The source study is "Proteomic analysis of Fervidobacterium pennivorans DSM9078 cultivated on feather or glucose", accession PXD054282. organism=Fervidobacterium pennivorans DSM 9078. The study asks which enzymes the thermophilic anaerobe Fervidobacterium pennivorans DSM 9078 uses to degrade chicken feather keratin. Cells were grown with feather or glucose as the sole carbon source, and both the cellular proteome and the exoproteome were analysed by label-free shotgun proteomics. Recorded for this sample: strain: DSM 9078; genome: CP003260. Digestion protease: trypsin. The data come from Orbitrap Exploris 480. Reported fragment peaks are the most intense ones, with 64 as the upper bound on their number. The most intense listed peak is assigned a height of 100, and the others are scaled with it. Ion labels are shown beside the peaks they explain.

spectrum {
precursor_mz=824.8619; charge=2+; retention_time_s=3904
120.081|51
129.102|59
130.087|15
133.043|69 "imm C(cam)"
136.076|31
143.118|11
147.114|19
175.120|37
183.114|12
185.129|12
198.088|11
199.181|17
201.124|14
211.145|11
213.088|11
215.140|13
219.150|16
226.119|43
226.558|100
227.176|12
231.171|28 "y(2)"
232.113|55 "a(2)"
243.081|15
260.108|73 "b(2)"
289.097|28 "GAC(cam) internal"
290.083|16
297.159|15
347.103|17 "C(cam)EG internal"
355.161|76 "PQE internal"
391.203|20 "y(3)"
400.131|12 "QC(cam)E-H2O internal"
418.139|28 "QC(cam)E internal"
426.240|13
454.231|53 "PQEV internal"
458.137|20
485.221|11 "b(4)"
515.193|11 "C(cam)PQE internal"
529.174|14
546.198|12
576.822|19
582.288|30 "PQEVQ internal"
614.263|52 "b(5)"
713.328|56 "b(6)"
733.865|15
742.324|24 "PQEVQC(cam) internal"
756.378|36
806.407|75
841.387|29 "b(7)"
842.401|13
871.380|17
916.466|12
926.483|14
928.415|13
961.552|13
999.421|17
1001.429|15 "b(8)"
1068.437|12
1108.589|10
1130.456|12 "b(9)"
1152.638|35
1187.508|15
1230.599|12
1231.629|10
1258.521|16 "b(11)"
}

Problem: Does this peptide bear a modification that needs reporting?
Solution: Yes, specifically carbamidomethylation on C2, carbamidomethylation on C8 and carbamidomethylation on C12.

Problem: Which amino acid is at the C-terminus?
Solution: Leucine or isoleucine (L/I)

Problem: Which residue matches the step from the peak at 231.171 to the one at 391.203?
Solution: With a residue mass of 160.031, cysteine (C) with carbamidomethylation matches the gap of 160.032.

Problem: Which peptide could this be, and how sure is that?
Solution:
1) VC(cam)PQEVQC(cam)EGAC(cam)VL (confidence 99%)

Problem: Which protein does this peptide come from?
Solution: NADPH-dependent glutamate synthase, homotetrameric (Ferpe_0435, H9UAN2), residues 90 to 103.

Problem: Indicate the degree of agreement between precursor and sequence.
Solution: Theory gives m/z 824.8600; the error is then +2.3 ppm.

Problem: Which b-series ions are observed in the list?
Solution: b2, b4, b5, b6, b7, b8, b9 and b11.

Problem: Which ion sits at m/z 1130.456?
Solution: The peak at m/z 1130.456 is b(9): the first 9 residues (VCPQEVQCE), charge 1+.